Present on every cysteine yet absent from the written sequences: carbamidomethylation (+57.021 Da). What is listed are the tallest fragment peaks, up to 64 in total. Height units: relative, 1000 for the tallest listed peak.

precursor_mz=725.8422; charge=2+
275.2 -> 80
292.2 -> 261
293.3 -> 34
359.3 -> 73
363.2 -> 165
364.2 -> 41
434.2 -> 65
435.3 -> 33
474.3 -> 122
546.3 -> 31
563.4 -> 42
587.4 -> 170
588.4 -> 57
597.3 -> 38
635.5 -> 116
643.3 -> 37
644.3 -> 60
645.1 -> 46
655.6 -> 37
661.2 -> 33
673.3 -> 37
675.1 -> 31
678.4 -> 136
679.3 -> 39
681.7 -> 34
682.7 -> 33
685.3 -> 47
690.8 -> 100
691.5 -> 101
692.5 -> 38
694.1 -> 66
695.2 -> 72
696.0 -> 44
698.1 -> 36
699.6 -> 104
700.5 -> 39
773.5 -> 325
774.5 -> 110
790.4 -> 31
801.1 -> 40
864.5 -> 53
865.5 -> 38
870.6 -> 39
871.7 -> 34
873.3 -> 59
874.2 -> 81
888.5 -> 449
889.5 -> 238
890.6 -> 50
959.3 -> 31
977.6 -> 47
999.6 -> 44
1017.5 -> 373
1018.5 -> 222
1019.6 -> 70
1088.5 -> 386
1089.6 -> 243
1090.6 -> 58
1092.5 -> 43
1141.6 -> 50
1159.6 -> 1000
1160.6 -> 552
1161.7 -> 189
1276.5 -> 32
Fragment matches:
| m/z | ion |
|---|---|
| 1159.6 | y11 |
| 1160.6 | y11 iso1 |
| 888.5 | y8 |
| 1088.5 | y10 |
| 1017.5 | y9 |
| 773.5 | y7 |
| 292.2 | b2 |
| 1089.6 | y10 iso1 |
| 889.5 | y8 iso1 |
| 1018.5 | y9 iso1 |
| 587.4 | y5 |
| 363.2 | b3 |
| 678.4 | b6 |
| 474.3 | y4 |
| 635.5 | y12-H2O++ |
| 774.5 | y7 iso1 |
| 275.2 | b2-NH3 |
| 359.3 | y3 |
| 434.2 | b4 |
| 644.3 | y12++ |
| 588.4 | y5 iso1 |
| 864.5 | b8 |
| 1141.6 | y11-H2O |
| 977.6 | b9 |
| 999.6 | y9-H2O |
| 1092.5 | b10 |
| 563.4 | b5 |
| 364.2 | b3 iso1 |
| 679.3 | b6 iso1 |
| 870.6 | y8-H2O |
| 865.5 | b8 iso1 |
| 1276.5 | b12 |
| 546.3 | b5-NH3 |
Possible identities:
- YQAAEDGELDLAR (prob. 99%)
Mods: none | Chemical formula: C61H95N17O24 | Monoisotopic mass: 1449.6736 Da | Precursor mass error: -2.6 ppm | Cleavages seen: 10 of 12 | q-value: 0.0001 | Protein match: Acyl-coenzyme A thioesterase 1 (LOC428872, A0A8V0ZG55) | Protein positions: 99-111 | Protein's organism: Gallus gallus

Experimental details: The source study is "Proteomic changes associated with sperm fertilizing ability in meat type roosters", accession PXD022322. In terms of species, the sample is from Gallus gallus. Protease: trypsin. Analysis was carried out on LTQ Orbitrap Velos. MS2 resolution: low (0.5 m/z tolerance).